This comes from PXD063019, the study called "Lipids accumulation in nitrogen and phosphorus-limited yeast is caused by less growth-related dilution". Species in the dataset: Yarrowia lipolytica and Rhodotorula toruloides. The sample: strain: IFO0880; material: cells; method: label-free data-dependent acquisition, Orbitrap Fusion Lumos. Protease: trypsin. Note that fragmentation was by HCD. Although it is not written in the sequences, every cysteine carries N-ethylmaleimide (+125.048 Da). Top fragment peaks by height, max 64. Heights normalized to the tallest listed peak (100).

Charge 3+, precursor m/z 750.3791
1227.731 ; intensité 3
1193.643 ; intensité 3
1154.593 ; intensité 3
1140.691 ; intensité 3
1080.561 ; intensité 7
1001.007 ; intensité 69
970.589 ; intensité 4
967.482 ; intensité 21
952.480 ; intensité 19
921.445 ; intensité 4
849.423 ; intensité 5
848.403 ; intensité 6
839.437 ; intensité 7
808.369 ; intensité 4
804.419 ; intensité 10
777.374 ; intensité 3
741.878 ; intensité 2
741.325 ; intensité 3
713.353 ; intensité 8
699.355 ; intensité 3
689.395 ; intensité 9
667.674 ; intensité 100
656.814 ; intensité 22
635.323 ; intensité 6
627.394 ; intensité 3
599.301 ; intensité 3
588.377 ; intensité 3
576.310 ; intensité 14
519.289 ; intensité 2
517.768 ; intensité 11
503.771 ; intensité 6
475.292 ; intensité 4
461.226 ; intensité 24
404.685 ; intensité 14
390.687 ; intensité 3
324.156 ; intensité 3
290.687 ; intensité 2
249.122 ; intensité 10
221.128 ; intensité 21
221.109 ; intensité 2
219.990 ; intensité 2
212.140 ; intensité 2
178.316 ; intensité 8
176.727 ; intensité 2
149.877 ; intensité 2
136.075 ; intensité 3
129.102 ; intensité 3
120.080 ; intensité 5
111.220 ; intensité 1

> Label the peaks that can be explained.
519.29 (y5), 576.31 (y6 +G), 689.40 (y7 +L), 804.42 (y8 +D), 967.48 (y9 +Y), 1080.56 (y10 +I), 1193.64 (y11 +L), 839.44 (y15^2), 952.48 (y17^2 +PE), 635.32 (y17^3), 1001.01 (y18^2 +P), 667.67 (y18^3), 249.12 (b2 +TF), 221.13 (a2), 324.16 (int. PPE), 120.08 (immonium F), 136.08 (immonium Y)

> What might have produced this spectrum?
TFPPEPSYHLIYDLGSGSLR (secure, 99%)